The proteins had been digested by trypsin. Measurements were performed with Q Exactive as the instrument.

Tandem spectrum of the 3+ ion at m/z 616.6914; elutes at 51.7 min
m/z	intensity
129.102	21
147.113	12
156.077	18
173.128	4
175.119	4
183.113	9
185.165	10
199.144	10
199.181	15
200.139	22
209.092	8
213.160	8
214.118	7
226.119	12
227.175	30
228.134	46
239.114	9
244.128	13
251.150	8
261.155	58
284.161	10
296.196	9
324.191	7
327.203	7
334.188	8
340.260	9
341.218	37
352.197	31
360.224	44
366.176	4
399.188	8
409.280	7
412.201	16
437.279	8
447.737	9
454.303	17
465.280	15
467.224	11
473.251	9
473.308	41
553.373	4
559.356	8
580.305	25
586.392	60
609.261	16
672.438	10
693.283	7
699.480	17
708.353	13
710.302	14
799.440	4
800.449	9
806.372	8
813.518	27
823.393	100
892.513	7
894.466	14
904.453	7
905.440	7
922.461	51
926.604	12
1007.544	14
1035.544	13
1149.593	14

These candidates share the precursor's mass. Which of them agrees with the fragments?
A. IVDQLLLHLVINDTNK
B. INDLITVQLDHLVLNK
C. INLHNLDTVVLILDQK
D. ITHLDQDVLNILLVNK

ITHLDQDVLNILLVNK, labeled D.

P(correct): 0.99
Peak labels: [(129.102, "y1-H2O"), (147.113, "y1"), (185.165, "internal-VL-CO"), (199.181, "internal-IL-CO"), (200.139, "internal-LN-CO"), (213.160, "internal-VL"), (214.118, "internal-VN"), (227.175, "internal-IL"), (228.134, "internal-LN"), (239.114, "internal-TH"), (244.128, "y2-NH3"), (251.150, "internal-HL"), (261.155, "y2"), (327.203, "internal-VLN"), (334.188, "b3-H2O"), (340.260, "internal-ILL"), (341.218, "internal-LNI"), (352.197, "b3"), (360.224, "y3"), (366.176, "internal-HLD"), (412.201, "b7++"), (454.303, "internal-LNIL"), (465.280, "b4"), (467.224, "internal-THLD"), (473.308, "y4"), (580.305, "b5"), (586.392, "y5"), (699.480, "y6"), (806.372, "b7-NH3"), (813.518, "y7"), (823.393, "b7"), (894.466, "a8"), (904.453, "b8-H2O"), (905.440, "b8-NH3"), (922.461, "b8"), (926.604, "y8"), (1035.544, "b9"), (1149.593, "b10")]